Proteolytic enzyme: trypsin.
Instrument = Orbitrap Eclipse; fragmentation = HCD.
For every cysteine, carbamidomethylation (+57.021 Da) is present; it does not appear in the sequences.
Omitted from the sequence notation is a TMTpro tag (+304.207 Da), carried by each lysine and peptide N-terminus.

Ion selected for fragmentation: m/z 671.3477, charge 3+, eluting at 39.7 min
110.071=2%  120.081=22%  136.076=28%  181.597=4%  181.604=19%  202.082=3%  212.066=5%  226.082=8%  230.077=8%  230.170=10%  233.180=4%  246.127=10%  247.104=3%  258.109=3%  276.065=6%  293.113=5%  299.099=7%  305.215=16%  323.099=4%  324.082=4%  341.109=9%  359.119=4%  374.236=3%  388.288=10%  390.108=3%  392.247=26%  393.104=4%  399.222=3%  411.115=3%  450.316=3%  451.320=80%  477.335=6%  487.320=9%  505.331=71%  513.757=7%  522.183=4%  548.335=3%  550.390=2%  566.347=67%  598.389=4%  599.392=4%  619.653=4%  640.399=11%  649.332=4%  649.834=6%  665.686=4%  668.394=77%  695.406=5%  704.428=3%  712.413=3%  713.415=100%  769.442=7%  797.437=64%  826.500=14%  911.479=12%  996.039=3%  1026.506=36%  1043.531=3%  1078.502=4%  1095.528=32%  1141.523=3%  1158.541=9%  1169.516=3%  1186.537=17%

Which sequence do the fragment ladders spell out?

The 3+ precursor at m/z 671.3477 corresponds to a neutral mass of 2011.021 Da.

The y series goes from the C-terminus, and its starting value is water plus a proton (19.018):
y1 451.320: +432.302 = K(+304.21)
y2 566.347: +115.027 = D
y3 713.415: +147.068 = F
y4 826.500: +113.085 = L/I
Step from the final y ion to the whole peptide (MH+): 1185.53 = a stretch that the mass alone does not identify

b-ion ladder, read starting at the N-terminus, from a single proton (1.007):
b1 392.247: +391.240 = S with the terminal +304.21
b2 505.331: +113.084 = L/I
b3 668.394: +163.063 = Y
b4 797.437: +129.043 = E
b5 911.479: +114.042 = N
b6 1026.506: +115.027 = D
b7 1186.537: +160.031 = C(+57.02)

The matched peptide is SLYENDCIFDK, calculated mass 2011.022 Da. The mass differences alone cannot distinguish L from I.

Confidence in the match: 0.99
Assigned peaks:
120.081: Imm-F
136.076: Imm-Y
202.082: ND-CO internal
230.077: ND internal
276.065: DC internal
293.113: YE internal
305.215: intact tag
341.109: END-H2O internal
359.119: END internal
390.108: NDC internal
392.247: b1
451.320: y1
477.335: a2
487.320: b2-H2O
505.331: b2
522.183: YEND internal
548.335: y2-H2O
566.347: y2
640.399: a3
668.394: b3
695.406: y3-H2O
713.415: y3
769.442: a4
797.437: b4
826.500: y4
911.479: b5
1026.506: b6
1158.541: a7
1169.516: b7-NH3
1186.537: b7